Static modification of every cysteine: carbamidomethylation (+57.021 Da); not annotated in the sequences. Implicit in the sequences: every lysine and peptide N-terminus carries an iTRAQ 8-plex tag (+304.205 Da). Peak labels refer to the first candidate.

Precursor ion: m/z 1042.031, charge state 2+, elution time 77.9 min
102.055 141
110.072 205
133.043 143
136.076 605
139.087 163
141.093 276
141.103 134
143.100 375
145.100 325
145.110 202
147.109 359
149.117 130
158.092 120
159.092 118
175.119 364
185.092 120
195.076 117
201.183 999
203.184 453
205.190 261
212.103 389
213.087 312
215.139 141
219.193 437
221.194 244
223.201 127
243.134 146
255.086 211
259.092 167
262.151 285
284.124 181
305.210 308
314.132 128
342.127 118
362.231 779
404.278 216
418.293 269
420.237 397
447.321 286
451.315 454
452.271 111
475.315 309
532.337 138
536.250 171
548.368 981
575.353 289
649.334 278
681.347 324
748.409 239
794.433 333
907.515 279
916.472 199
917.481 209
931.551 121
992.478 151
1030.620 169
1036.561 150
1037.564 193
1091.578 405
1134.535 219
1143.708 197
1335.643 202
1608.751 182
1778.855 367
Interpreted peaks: no assignments
Call: not identified
Observed mass: 2082.047 Da

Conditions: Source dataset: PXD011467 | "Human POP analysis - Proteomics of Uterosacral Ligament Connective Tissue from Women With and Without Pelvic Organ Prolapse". Organism(s): Homo sapiens. Sample conditions: material: uterosacral ligament connective tissue. Digest: trypsin. These spectra were measured on Q Exactive.